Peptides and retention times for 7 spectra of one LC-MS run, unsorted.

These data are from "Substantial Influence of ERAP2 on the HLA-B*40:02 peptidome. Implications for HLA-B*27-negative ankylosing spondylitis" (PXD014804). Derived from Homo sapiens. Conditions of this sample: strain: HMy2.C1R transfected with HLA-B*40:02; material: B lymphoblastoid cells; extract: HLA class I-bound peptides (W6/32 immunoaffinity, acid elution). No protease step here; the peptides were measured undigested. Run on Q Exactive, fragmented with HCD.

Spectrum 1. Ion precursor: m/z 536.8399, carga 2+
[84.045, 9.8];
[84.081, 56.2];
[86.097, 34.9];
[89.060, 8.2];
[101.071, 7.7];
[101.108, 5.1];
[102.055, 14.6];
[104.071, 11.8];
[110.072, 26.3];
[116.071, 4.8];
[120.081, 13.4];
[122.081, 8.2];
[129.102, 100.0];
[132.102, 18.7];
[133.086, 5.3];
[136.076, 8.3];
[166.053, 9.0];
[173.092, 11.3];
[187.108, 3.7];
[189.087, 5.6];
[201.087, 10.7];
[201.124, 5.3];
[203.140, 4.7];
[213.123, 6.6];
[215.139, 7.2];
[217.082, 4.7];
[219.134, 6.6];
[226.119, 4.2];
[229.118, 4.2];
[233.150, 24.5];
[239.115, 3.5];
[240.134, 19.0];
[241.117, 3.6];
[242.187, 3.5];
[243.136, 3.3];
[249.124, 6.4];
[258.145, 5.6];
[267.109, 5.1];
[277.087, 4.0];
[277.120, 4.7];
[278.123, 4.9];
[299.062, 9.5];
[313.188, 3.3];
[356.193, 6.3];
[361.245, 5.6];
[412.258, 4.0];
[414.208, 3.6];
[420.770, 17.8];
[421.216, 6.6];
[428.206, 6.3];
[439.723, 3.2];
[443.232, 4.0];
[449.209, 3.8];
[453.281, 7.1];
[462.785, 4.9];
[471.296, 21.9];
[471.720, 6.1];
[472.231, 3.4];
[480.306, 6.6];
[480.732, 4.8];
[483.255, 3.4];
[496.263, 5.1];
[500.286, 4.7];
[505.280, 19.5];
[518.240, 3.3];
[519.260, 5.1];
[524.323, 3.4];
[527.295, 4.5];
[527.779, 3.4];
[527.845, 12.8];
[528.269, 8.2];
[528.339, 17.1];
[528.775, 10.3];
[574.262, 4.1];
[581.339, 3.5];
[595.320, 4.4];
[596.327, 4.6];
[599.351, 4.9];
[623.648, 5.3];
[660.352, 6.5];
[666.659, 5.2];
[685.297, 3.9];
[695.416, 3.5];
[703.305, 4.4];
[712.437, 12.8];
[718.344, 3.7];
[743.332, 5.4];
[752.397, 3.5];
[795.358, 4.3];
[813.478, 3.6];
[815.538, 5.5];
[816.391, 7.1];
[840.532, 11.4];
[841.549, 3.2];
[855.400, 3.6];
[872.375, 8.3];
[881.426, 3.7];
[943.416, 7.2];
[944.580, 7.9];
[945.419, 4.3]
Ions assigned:
132.102  y1
233.150  y2
361.245  y3
815.538  y7
944.580  y8
258.145  b2
500.286  b4
599.351  b5
712.437  b6
840.532  b7
420.770  b7^2
471.296  b8^2
215.139  y2-H2O
240.134  b2-H2O
241.117  b2-NH3
483.255  b4-NH3
581.339  b5-H2O
695.416  b6-NH3
412.258  b7-NH3^2
462.785  b8-NH3^2
101.108  a1
84.045  E-H2O immonium
84.081  K-NH3 immonium
86.097  L/I immonium
102.055  E immonium
Proposed sequence: KENKVLKTL, 99%
Probably mixed in: KEIEAM[+15.9949]HSL (2+), giving y2 219.134, y3 356.193, y5 574.262, y6 703.305, b6 718.344, y7 816.391, b7 855.400
tR = 30.0 min

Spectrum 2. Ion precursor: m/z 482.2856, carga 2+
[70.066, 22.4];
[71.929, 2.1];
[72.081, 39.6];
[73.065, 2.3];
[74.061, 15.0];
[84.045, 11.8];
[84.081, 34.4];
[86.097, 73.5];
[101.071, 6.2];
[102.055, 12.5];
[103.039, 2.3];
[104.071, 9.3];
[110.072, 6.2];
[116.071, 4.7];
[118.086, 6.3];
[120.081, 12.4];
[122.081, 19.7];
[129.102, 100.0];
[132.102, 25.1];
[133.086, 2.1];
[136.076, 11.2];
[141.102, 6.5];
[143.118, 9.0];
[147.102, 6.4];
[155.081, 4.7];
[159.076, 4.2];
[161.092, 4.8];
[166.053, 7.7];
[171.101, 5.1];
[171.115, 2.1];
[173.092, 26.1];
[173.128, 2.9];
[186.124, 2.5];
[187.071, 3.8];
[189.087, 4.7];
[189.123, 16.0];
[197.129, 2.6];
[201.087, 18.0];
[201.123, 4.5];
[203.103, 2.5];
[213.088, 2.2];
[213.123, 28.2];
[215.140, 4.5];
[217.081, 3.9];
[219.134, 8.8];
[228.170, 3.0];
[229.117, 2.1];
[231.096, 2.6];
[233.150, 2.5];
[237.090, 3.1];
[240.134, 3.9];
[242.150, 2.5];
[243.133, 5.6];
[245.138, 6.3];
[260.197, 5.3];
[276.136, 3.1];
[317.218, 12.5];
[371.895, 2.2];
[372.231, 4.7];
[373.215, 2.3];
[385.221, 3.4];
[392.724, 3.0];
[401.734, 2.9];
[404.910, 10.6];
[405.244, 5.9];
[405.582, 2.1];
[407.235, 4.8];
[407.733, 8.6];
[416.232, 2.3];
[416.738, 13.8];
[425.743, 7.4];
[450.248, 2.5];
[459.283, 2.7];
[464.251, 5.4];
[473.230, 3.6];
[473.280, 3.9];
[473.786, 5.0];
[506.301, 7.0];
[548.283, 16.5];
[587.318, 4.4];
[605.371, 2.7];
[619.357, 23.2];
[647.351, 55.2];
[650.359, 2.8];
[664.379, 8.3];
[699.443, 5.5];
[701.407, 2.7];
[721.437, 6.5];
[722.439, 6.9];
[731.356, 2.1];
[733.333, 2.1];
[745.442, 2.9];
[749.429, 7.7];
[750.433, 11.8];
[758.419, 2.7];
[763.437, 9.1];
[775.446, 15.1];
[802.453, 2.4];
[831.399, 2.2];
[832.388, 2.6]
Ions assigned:
132.102  y1
189.123  y2
317.218  y3
385.221  b3
548.283  b4
647.351  b5
775.446  b6
416.738  b7^2
758.419  b6-NH3
407.733  b7-H2O^2
619.357  a5
473.280  precursor-H2O^2
72.081  V immonium
84.045  E-H2O immonium
84.081  K-NH3 immonium
86.097  L/I immonium
102.055  E immonium
136.076  Y immonium
Proposed sequence: REVYVKGL, 98%
tR = 43.7 min

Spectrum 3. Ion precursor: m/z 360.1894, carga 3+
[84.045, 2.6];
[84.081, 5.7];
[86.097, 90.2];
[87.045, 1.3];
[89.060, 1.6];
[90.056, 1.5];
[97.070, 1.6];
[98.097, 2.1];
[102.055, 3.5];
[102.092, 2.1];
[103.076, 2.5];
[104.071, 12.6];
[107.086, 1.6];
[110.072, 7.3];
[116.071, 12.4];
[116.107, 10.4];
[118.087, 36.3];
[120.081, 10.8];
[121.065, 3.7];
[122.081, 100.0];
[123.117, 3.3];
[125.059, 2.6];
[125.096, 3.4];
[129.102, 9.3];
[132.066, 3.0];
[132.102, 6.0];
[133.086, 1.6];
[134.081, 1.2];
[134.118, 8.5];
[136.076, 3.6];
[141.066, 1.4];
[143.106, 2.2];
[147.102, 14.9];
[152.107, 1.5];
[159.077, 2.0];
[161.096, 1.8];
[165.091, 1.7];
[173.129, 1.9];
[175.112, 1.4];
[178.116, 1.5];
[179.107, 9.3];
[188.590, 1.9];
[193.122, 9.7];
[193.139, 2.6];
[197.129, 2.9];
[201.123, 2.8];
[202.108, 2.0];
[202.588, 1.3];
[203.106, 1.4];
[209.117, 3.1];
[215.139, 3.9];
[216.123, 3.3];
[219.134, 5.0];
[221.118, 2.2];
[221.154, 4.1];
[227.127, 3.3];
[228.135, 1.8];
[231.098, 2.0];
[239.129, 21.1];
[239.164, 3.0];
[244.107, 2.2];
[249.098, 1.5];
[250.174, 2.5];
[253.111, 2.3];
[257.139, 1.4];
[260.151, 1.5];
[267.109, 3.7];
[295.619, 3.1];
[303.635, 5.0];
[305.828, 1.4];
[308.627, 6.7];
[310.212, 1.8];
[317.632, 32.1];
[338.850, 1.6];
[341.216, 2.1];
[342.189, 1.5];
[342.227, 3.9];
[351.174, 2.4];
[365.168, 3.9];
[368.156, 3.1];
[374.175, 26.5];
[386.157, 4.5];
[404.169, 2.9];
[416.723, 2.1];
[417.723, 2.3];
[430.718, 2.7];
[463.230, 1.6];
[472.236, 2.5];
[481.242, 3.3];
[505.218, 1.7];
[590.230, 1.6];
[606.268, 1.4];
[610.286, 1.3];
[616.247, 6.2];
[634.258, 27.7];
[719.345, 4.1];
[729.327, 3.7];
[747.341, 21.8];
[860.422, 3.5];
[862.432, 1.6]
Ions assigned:
118.087  y1
219.134  y2
267.109  b2
404.169  b3
202.588  b3^2
505.218  b4
253.111  b4^2
634.258  b5
317.632  b5^2
747.341  b6
374.175  b6^2
860.422  b7
430.718  b7^2
481.242  b8^2
201.123  y2-H2O
249.098  b2-H2O
386.157  b3-H2O
244.107  b4-H2O^2
616.247  b5-H2O
308.627  b5-H2O^2
729.327  b6-H2O
365.168  b6-H2O^2
472.236  b8-H2O^2
719.345  a6
197.129  int(LT-H2O)
215.139  int(LT)
231.098  int(TE)
368.156  int(EHT)
84.045  E-H2O immonium
86.097  L/I immonium
102.055  E immonium
110.072  H immonium
Proposed sequence: HEHTEILTV, 99%
tR = 47.4 min

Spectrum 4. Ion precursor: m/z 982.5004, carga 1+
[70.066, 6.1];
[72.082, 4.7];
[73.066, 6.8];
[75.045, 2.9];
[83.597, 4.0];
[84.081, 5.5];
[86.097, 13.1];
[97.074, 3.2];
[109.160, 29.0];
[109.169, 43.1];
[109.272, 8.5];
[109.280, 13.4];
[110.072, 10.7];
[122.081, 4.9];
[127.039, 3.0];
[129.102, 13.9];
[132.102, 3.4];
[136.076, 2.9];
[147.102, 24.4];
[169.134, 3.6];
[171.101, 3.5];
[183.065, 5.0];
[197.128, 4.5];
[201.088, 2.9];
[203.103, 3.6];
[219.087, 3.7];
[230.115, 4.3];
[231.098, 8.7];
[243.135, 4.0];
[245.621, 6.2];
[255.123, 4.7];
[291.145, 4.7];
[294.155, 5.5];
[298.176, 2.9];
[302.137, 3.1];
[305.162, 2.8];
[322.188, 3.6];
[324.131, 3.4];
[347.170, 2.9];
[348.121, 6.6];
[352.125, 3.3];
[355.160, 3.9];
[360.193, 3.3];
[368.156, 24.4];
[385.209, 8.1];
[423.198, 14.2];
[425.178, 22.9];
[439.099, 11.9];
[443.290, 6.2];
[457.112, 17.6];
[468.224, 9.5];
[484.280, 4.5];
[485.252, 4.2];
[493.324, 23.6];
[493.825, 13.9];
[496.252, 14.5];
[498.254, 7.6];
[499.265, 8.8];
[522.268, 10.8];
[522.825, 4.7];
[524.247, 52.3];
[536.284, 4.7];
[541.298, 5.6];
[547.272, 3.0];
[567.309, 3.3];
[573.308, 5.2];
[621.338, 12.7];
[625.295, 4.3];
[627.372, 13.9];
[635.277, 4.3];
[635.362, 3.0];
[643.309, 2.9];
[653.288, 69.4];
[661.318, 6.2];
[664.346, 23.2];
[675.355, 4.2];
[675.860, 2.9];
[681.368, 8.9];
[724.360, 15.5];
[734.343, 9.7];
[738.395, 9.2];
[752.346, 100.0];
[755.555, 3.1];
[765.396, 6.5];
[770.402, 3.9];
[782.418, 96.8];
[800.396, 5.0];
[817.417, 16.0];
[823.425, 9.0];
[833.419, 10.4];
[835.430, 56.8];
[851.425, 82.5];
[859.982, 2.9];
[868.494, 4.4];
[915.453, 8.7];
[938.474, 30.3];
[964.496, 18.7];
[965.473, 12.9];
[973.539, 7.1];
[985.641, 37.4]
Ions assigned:
322.188  y2
485.252  y3
681.368  y5
782.418  y6
201.088  b2
302.137  b3
498.254  b5
661.318  b6
817.417  b7
664.346  y5-NH3
765.396  y6-NH3
643.309  b6-H2O
800.396  b7-NH3
964.496  precursor-H2O
965.473  precursor-NH3
70.066  P immonium
72.082  V immonium
136.076  Y immonium
Proposed sequence: AETPVYRF, 99%
tR = 60.2 min

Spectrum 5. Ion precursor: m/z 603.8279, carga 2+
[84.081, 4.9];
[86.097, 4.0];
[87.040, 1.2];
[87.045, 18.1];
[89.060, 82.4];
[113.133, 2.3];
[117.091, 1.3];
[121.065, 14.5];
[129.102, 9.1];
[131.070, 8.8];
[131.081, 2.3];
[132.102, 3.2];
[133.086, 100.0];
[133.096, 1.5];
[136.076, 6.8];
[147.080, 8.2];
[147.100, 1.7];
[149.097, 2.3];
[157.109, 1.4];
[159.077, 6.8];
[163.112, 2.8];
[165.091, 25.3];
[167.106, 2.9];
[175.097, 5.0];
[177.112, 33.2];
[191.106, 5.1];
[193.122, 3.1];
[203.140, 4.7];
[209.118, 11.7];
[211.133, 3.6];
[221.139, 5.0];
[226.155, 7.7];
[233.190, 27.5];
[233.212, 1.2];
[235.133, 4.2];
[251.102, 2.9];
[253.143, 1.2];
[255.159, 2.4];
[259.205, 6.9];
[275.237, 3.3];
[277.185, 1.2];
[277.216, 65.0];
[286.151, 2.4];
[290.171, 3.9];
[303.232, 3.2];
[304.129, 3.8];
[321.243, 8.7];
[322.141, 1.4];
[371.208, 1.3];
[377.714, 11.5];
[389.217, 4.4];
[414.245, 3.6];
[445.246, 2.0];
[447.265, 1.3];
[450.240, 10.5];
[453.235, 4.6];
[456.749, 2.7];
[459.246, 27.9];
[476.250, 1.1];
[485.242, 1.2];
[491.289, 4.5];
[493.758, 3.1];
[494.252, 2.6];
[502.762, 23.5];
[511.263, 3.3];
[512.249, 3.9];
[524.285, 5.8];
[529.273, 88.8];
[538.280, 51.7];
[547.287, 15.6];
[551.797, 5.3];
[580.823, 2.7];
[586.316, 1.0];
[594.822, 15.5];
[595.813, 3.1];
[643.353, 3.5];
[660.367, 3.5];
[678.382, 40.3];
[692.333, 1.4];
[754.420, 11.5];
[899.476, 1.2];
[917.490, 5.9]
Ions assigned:
132.102  y1
203.140  y2
290.171  y3
453.235  y4
678.382  y6
286.151  b2
414.245  b3
529.273  b4
754.420  b6
377.714  b6^2
917.490  b7
459.246  b7^2
502.762  b8^2
538.280  b9^2
660.367  y6-H2O
511.263  b4-H2O
512.249  b4-NH3
899.476  b7-H2O
450.240  b7-H2O^2
493.758  b8-H2O^2
494.252  b8-NH3^2
594.822  precursor-H2O^2
304.129  int(YSA-H2O)
322.141  int(YSA)
389.217  int(PKY)
476.250  int(PKYS)
547.287  int(PKYSA)
84.081  K-NH3 immonium
86.097  L/I immonium
136.076  Y immonium
Proposed sequence: REKDPKYSAL, 99%
tR = 29.2 min

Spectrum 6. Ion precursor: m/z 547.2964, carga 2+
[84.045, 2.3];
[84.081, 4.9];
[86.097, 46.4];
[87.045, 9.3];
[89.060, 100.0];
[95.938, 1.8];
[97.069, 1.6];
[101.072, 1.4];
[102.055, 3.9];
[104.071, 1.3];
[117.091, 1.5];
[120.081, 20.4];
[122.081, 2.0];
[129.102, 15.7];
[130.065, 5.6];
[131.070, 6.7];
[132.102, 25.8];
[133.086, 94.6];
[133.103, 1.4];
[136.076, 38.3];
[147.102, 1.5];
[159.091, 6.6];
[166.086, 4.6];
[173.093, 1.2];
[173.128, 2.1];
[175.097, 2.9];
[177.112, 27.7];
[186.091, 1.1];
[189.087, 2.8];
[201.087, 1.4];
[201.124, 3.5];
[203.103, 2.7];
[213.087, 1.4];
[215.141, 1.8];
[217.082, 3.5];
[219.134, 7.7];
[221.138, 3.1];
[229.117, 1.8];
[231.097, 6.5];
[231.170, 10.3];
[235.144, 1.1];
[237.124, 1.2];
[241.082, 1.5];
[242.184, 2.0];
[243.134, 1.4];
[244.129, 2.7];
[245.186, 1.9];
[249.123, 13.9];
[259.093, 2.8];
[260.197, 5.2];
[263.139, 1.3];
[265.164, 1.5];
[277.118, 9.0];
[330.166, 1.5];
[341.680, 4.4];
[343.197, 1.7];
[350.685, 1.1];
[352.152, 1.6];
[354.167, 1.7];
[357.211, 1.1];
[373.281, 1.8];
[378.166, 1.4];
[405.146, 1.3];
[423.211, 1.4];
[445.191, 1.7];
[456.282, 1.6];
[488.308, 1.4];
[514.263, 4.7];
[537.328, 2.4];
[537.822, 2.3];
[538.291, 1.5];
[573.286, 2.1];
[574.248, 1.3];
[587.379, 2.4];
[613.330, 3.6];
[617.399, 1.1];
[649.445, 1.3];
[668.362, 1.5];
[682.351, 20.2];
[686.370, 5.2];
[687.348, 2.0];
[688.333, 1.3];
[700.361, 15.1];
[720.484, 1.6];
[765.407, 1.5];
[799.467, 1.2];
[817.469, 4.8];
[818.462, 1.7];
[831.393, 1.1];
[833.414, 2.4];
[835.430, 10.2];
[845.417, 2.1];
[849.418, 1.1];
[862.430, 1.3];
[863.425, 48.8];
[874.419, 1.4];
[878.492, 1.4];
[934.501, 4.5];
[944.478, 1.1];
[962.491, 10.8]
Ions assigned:
132.102  y1
245.186  y2
373.281  y3
488.308  y4
587.379  y5
817.469  y7
277.118  b2
378.166  b3
962.491  b8
831.393  b7-H2O
944.478  b8-H2O
249.123  a2
538.291  precursor-H2O^2
330.166  int(TEV)
343.197  int(VDK)
357.211  int(DKI)
445.191  int(TEVD)
456.282  int(VDKI)
84.045  E-H2O immonium
84.081  K-NH3 immonium
86.097  L/I immonium
102.055  E immonium
120.081  F immonium
133.103  y1 isotope
Proposed sequence: FETEVDKIL, 90%
Probably mixed in: RELDVSYVL (2+), giving y2 231.170, b4 514.263, b5 613.330, b6 700.361, b7 863.425
tR = 76.4 min

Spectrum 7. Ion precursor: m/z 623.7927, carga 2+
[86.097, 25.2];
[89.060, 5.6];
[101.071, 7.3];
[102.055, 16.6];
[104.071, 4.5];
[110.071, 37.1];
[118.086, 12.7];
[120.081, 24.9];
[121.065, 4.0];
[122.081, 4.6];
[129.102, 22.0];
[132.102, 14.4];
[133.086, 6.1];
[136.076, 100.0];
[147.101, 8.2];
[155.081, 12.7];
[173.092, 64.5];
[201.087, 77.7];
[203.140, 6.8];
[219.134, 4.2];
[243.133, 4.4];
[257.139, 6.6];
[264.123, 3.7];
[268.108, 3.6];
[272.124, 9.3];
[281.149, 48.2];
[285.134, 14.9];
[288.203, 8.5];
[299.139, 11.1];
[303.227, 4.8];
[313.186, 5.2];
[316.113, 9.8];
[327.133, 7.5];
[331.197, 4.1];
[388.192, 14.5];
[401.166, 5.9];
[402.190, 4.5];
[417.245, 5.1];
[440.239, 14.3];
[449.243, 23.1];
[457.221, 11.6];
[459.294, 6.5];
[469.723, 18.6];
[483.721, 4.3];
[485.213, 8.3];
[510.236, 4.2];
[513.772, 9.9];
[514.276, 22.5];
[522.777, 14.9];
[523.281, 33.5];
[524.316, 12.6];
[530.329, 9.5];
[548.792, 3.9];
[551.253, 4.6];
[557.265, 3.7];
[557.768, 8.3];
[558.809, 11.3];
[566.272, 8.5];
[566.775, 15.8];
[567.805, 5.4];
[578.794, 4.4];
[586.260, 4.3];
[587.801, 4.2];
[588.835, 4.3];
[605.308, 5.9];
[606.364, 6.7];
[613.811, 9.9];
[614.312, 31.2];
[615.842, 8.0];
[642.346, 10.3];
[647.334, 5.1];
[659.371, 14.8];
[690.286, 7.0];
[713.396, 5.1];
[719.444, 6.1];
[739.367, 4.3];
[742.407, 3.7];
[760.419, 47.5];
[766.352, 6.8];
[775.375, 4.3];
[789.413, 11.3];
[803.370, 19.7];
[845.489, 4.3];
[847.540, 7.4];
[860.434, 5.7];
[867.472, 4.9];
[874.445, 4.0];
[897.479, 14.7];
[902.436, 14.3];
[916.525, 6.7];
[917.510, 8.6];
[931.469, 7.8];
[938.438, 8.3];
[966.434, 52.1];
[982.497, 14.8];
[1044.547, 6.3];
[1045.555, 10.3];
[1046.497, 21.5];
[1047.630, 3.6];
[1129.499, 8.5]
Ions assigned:
118.086  y1
281.149  y2
713.396  y5
860.434  y6
931.469  y7
1046.497  y8
201.087  b2
316.113  b3
690.286  b6
803.370  b7
402.190  b7^2
966.434  b8
483.721  b8^2
1129.499  b9
867.472  y7-CH4SO
982.497  y8-CH4SO
902.436  b8-CH4SO
173.092  a2
775.375  a7
938.438  a8
86.097  L/I immonium
102.055  E immonium
136.076  Y immonium
Proposed sequence: AEDAM[+15.9949]RLYYV, 99%
Probably mixed in: AEFHTELERL (2+), giving y1 132.102, y2 288.203, y3 417.245, b4 485.213, y4 530.329, b5 586.260, y5 659.371, y6 760.419, y7 897.479, y8 1044.547
tR = 63.2 min